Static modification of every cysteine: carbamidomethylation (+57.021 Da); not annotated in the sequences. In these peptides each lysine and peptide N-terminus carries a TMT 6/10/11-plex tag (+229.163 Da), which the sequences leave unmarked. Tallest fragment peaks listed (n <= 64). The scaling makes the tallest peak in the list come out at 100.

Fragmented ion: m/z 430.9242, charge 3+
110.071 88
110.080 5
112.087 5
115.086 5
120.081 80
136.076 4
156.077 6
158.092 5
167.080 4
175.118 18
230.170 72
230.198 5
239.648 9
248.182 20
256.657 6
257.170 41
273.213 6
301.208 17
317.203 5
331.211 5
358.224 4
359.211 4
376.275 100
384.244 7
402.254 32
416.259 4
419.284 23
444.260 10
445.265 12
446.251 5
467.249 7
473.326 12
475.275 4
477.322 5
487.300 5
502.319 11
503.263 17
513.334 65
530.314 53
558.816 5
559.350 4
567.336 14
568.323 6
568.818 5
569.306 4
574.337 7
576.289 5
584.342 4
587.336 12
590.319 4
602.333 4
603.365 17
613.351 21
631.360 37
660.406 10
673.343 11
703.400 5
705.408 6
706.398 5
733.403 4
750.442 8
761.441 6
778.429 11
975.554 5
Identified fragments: 376.275: y1 +K, 513.334: y2 +H, 257.170: y2²⁺, 660.406: y3 +F, 301.208: b1 +A, 402.254: b2 +T, 530.314: b3 +Q, 631.360: b4 +T, 778.429: b5 +F, 384.244: b2-H2O, 613.351: b4-H2O, 273.213: a1, 502.319: a3, 603.365: a4, 110.071: imm. H, 120.081: imm. F, 230.170: intact tag
Interpretation: ATQTFHK
Match probability: 99%
Molecular formula: C53[13C]8H97N13[15N]2O15 | Theoretical neutral mass: 1289.7498 Da | Matched intensity: 67% | Cleavages seen: 6 of 6 | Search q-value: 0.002 | Protein match: Plasma kallikrein (KLKB1, P03952) | Neutral mass: 1289.751 Da | Residues whose order the peaks leave open: none

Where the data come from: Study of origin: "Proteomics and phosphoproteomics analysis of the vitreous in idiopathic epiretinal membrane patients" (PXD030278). The sample under study is from Homo sapiens. Sample details: material: vitreous humor. For digestion, trypsin was used. MS instrument: Orbitrap Exploris 480 | fragmentation: HCD.